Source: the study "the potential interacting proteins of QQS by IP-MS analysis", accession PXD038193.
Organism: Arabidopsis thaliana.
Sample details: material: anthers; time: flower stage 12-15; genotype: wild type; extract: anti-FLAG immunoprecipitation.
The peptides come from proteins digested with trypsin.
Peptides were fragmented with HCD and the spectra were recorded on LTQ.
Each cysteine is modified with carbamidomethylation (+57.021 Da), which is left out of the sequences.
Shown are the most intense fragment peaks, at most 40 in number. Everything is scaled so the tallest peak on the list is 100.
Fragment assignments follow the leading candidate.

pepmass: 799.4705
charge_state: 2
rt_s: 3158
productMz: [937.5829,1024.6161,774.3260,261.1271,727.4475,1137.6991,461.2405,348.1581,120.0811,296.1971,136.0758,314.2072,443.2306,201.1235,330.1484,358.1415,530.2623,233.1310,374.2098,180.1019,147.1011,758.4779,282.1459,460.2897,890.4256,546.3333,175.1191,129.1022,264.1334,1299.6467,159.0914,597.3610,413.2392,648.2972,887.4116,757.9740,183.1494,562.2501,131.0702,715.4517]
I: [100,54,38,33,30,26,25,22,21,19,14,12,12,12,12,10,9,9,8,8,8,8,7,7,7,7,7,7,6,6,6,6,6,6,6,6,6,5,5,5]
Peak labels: 175.1191: y(1); 201.1235: b(2); 233.1310: internal LM(+15.99)-CO; 261.1271: internal LM(+15.99); 296.1971: b(3)-H2O; 314.2072: b(3); 330.1484: internal SLM(+15.99)-H2O; 348.1581: internal SLM(+15.99); 374.2098: internal LM(+15.99)L; 443.2306: b(4)-H2O; 460.2897: y(4); 461.2405: b(4); 597.3610: b(6)-CH4SO; 727.4475: y(7); 937.5829: y(9); 1024.6161: y(10); 1137.6991: y(11)
Peptide matches:
- LSLM(+15.99)LSPIPAVALTR (confidence 99%)
Mods: oxidation on M4
Calculated monoisotopic mass: 1596.9273 Da
Error: -0.5 ppm
Explained intensity: 66%
Bonds covered: 8 of 14
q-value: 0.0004
Stretches of unproven order: L1-S2, P7-I8, P9-V11, A12-T14